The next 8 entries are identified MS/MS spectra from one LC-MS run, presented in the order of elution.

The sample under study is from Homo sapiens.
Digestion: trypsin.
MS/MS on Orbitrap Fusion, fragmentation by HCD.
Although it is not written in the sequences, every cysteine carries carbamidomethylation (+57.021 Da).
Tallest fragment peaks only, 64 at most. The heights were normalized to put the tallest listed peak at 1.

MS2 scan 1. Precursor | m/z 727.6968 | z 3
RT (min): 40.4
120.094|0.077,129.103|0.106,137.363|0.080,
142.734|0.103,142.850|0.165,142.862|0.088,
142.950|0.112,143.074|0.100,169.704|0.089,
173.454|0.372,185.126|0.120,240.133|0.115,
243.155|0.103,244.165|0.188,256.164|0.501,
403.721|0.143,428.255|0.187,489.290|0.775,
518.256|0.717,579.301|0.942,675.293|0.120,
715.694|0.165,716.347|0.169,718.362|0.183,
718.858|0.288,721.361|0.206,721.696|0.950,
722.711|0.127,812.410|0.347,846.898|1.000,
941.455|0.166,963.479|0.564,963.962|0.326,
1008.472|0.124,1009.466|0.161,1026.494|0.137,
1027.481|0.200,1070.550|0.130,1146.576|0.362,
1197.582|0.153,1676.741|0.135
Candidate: R(+10.01)K(+8.01)ADGPPGPHDGGDR(+10.01)PSAEAR(+10.01), probability 90%
Ion assignments: 185.126 y1, 256.164 y2, 403.721 y7++, 518.256 y10++, 846.898 y17++, 489.290 b4, 1146.576 b11, 721.696 parent-H2O+++

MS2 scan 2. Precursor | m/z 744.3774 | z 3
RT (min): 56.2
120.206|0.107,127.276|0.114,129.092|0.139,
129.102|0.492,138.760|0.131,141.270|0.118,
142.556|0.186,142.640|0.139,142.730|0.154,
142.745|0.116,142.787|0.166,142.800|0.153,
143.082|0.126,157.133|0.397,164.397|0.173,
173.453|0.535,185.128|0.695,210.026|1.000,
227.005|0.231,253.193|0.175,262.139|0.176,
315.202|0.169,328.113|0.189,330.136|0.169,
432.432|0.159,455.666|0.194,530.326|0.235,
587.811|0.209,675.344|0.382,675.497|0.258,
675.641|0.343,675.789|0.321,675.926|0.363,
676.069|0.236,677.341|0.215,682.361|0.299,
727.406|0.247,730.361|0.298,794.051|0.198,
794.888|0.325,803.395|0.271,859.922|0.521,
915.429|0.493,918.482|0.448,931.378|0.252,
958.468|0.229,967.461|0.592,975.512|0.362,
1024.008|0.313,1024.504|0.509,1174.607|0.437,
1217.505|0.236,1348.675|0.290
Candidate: LALSQNQQSSGAAGPTGK(+8.01)NEEK(+8.01), probability 90%
Ion assignments: 918.482 y8, 975.512 y9, 1174.607 y12, 587.811 y12++, 1348.675 y14, 859.922 y17++, 967.461 y19++, 1024.008 y20++, 185.128 b2, 958.468 y9-NH3, 730.361 y15-NH3++, 915.429 y18-NH3++, 157.133 a2, 1024.504 y20++ isotope

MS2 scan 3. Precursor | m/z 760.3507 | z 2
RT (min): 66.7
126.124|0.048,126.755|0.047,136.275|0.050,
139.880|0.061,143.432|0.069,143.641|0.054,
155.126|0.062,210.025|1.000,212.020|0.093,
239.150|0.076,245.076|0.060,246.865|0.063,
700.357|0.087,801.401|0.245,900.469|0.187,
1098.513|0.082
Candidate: ESTGNMVTGQTVCK(+8.01), probability 90%
Ion assignments: 155.126 y1, 700.357 y6, 801.401 y7, 900.469 y8

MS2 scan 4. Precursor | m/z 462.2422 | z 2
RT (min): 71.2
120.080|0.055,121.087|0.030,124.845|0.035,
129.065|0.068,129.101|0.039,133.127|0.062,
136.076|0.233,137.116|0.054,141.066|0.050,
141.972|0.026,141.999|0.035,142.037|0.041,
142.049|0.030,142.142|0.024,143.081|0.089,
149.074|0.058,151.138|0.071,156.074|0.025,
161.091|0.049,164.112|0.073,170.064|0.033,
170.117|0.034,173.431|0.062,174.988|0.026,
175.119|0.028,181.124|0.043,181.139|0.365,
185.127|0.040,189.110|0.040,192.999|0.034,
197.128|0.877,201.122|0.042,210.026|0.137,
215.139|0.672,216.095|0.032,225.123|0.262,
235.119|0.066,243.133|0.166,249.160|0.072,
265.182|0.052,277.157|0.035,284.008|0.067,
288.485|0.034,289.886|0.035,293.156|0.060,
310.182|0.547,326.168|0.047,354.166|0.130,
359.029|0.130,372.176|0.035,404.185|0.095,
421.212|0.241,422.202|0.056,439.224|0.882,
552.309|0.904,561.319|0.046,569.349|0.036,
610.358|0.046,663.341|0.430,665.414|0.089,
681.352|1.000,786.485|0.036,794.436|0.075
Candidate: ELEIEER(+6.02), probability 99%
Ion assignments: 181.139 y1, 310.182 y2, 439.224 y3, 552.309 y4, 681.352 y5, 794.436 y6, 243.133 b2, 372.176 b3, 164.112 y1-NH3, 293.156 y2-NH3, 421.212 y3-H2O, 422.202 y3-NH3, 663.341 y5-H2O, 225.123 b2-H2O, 354.166 b3-H2O, 215.139 a2

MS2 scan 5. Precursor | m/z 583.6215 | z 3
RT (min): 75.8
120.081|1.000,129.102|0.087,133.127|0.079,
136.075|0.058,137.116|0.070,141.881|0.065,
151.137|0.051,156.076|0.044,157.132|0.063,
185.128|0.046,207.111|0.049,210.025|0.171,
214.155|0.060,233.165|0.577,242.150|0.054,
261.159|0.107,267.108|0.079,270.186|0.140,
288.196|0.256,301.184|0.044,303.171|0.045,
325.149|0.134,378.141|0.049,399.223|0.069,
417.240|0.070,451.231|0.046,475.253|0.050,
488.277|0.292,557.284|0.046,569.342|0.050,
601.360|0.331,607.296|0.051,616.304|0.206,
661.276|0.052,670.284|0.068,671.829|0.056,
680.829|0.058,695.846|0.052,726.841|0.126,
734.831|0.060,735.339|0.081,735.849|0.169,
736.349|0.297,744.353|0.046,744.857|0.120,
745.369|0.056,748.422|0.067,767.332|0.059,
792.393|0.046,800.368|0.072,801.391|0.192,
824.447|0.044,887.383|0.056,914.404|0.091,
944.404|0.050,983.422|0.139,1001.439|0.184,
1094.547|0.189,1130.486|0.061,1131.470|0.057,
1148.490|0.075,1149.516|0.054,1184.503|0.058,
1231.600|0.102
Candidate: FLQEHGSDSFLAEHK(+4.03), probability 99%
Ion assignments: 151.137 y1, 288.196 y2, 417.240 y3, 488.277 y4, 601.360 y5, 301.184 y5++, 748.422 y6, 1094.547 y10, 1231.600 y11, 616.304 y11++, 680.829 y12++, 744.857 y13++, 801.391 y14++, 261.159 b2, 914.404 b8, 1001.439 b9, 1148.490 b10, 133.127 y1-H2O, 270.186 y2-H2O, 399.223 y3-H2O, 607.296 y11-H2O++, 671.829 y12-H2O++, 735.849 y13-H2O++, 736.349 y13-NH3++, 792.393 y14-H2O++, 983.422 b9-H2O, 1130.486 b10-H2O, 1131.470 b10-NH3, 233.165 a2, 157.132 internal-LA-CO, 185.128 internal-LA, 214.155 internal-LQ-CO, 242.150 internal-LQ, 267.108 internal-EH, 451.231 internal-LAEH, 120.081 immonium F

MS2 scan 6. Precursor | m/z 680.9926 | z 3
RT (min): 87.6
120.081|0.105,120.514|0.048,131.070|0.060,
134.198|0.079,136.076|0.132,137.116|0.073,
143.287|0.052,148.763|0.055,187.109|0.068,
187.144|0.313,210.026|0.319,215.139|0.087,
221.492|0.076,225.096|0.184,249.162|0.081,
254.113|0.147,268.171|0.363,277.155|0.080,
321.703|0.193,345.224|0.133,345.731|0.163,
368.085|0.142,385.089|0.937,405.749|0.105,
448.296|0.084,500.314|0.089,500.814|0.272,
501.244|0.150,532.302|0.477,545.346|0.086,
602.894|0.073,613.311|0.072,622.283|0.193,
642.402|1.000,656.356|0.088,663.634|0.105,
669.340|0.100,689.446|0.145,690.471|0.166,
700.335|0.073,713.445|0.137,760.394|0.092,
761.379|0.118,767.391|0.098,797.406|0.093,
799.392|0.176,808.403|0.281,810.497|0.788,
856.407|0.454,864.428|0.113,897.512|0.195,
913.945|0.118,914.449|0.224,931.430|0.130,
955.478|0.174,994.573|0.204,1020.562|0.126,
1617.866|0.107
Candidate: HSSNPPLESHVGWVMDSR(+6.02), probability 90%
Ion assignments: 268.171 y2, 613.311 y5, 799.392 y6, 856.407 y7, 955.478 y8, 808.403 y14++, 225.096 b2, 931.430 b9-H2O

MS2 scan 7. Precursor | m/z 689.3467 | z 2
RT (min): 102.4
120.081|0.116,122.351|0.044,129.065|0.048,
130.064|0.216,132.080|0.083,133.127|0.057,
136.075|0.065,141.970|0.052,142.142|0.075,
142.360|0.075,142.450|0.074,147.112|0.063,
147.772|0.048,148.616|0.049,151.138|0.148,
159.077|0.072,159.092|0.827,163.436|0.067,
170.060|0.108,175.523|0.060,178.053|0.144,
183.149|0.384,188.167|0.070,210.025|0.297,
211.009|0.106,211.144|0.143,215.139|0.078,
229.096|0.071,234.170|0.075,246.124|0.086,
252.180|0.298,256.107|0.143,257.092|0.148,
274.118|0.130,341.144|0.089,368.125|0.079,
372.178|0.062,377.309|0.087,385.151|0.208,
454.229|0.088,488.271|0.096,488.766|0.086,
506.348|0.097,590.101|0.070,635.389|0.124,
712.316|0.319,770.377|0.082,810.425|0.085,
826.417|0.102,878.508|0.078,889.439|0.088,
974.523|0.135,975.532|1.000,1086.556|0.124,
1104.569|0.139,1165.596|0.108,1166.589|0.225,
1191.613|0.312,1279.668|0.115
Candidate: WSEPNEEELIK(+4.03), probability 99%
Ion assignments: 151.138 y1, 377.309 y3, 506.348 y4, 635.389 y5, 975.532 y8, 488.271 y8++, 1104.569 y9, 1191.613 y10, 274.118 b2, 133.127 y1-H2O, 1086.556 y9-H2O, 256.107 b2-H2O, 385.151 b3-H2O, 246.124 a2, 341.144 internal-EPN, 372.178 internal-EEL, 712.316 internal-PNEEEL, 159.092 immonium W

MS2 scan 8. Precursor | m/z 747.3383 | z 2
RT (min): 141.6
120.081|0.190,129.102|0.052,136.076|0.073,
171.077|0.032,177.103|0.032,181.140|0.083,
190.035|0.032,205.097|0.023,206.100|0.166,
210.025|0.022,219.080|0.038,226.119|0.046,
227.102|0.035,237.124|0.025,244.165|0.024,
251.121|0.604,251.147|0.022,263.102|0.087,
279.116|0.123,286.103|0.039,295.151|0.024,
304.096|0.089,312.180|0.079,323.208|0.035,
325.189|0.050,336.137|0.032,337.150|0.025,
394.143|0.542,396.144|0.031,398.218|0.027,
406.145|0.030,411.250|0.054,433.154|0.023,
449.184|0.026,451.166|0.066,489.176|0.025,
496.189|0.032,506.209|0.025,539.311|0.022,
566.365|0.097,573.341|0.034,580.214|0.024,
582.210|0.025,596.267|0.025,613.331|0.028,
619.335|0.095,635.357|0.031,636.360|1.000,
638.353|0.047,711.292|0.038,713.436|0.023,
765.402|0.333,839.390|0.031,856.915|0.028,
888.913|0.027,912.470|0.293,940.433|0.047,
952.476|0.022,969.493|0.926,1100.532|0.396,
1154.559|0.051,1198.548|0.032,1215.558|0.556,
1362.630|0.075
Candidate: MFDMGFEPQVMR(+6.02), probability 99%
Ion assignments: 181.140 y1, 312.180 y2, 411.250 y3, 539.311 y4, 636.360 y5, 765.402 y6, 912.470 y7, 969.493 y8, 1100.532 y9, 1215.558 y10, 1362.630 y11, 279.116 b2, 394.143 b3, 582.210 b5, 295.151 y2-NH3, 619.335 y5-NH3, 251.121 a2, 177.103 internal-GF-CO, 205.097 internal-GF, 226.119 internal-PQ, 227.102 internal-EP, 263.102 internal-FD, 304.096 internal-DMG, 325.189 internal-PQV, 336.137 internal-MGF, 451.166 internal-FDMG, 120.081 immonium F